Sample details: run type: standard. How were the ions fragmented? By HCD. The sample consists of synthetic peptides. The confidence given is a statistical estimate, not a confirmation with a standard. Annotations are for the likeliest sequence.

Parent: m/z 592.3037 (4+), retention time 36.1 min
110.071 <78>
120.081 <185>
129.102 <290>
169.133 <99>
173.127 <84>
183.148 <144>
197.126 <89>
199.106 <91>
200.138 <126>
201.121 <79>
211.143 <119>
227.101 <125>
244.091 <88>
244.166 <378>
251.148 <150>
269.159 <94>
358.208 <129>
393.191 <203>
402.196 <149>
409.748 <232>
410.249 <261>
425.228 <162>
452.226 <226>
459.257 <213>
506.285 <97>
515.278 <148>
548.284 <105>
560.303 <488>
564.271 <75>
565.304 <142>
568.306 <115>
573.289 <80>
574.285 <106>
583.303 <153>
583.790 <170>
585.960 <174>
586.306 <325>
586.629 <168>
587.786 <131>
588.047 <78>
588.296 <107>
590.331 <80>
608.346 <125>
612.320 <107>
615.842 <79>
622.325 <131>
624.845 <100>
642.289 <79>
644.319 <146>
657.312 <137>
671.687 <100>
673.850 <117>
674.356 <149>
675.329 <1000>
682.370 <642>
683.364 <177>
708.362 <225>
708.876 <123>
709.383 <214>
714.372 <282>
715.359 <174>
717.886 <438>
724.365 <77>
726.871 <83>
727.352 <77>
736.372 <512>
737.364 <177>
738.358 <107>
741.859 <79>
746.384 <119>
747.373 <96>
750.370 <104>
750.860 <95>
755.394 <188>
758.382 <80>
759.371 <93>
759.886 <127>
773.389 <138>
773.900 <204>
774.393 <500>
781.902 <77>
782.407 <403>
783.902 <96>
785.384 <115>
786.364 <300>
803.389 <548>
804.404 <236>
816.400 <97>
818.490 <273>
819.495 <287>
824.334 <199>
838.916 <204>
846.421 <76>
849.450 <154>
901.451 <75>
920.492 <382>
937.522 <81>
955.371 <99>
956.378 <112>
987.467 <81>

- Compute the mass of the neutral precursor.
  2365.186 Da, i.e. (m/z − 1.00728) × 4.

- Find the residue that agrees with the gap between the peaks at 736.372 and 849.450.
  For a gap of 113.078, the match is leucine or isoleucine (L/I), with residue mass 113.084.

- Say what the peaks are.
  y2 +PK at 244.166 | y3 +N at 358.208 | y4 +T at 459.257 | y5 +T at 560.303 | y6 +D at 675.329 | y7 +Q at 803.389 | y7(2+) at 402.196 | y14(2+) at 759.371 | y17(2+) +GNL at 901.451 | b2 +HL at 251.148 | b4 +NS at 452.226 | b5 +L at 565.304 | b6 +G at 622.325 | b7 +N at 736.372 | b8 +L at 849.450 | b8(2+) at 425.228 | b9 +A at 920.492 | b11(2+) +KS at 568.306 | b12(2+) +L at 624.845 | b13(2+) +D at 682.370 | b14(2+) +A at 717.886 | b15(2+) +E at 782.407 | b20(3+) at 708.362 | y1-H2O at 129.102 | y6-H2O at 657.312 | y7-H2O at 785.384 | y7-NH3 at 786.364 | y7-H2O(2+) at 393.191 | y14-H2O(2+) at 750.370 | y14-NH3(2+) at 750.860 | b5-NH3 at 548.284 | b12-H2O(2+) at 615.842 | b13-NH3(2+) at 673.850 | b14-H2O(2+) at 708.876 | b14-NH3(2+) at 709.383 | b15-H2O(2+) at 773.389 | b15-NH3(2+) at 773.900 | prec-NH3(4+) at 588.047 | internal SL-CO at 173.127 | internal AK at 200.138 | internal SL at 201.121 | internal QD at 244.091 | imm. H at 110.071 | prec-NH3(4+)+i at 588.296 | b13-NH3(2+)+i at 674.356

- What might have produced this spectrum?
  HLNSLGNLAKSLDAEQDTTNPK (confidence 0.99)

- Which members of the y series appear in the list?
  y2, y3, y4, y5, y6, y7, y14 and y17.